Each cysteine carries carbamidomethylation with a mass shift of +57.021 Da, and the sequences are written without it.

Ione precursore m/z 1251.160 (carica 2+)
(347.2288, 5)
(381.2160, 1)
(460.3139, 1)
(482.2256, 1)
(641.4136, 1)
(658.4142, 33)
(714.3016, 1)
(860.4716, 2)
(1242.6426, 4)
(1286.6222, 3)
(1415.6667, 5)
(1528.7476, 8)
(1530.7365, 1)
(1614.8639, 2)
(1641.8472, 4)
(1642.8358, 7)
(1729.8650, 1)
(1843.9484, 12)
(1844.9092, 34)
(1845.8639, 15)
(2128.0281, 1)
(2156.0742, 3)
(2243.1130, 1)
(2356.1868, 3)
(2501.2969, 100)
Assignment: [-17.0265]-QQLESYIGRVEEIISDPTLSLK, high, 90%
Mods: cyclisation to pyroglutamate on the N-terminus
Formula: C111H181N27O38
Intensity explained: 67%
Cleavages seen: 8 of 21
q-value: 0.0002
Fragment ions: 347.2288: y3; 460.3139: y4; 482.2256: b4; 658.4142: y6; 714.3016: b6-18; 860.4716: y8; 1242.6426: precursor-17(2+); 1286.6222: b11; 1415.6667: b12; 1528.7476: b13; 1641.8472: b14; 2501.2969: precursor

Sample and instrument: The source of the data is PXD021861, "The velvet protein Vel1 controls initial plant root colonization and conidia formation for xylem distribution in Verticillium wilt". Organism: Verticillium dahliae JR2. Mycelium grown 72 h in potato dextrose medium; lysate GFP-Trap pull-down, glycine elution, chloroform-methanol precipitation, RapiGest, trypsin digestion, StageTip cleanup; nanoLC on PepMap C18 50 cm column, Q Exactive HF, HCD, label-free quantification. Sample details: strain: JR2; material: mycelium; medium: potato dextrose medium; time: 72 h growth; extract: GFP-Trap affinity pull-down. Proteins were cut into peptides with trypsin. The mass spectrometer used for acquisition was Q Exactive HF. Fragment m/z values are singly charged equivalents where a charge could be assigned, and as recorded otherwise.